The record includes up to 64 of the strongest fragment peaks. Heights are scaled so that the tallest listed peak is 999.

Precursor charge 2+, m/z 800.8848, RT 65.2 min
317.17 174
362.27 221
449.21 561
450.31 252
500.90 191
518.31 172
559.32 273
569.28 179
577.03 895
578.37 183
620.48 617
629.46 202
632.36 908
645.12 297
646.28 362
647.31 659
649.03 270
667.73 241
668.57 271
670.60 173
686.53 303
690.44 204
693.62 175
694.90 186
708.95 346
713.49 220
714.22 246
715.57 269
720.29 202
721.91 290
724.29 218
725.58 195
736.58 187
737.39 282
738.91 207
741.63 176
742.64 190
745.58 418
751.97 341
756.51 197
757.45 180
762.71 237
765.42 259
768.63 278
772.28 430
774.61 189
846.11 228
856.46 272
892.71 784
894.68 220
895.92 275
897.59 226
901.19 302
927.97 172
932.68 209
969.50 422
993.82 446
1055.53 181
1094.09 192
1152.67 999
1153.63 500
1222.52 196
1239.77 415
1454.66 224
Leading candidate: unknown

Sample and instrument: The protease here was trypsin. The experiment used LTQ Orbitrap XL ETD as its mass spectrometer. Low-resolution MS/MS; allow 0.5 m/z on fragment masses.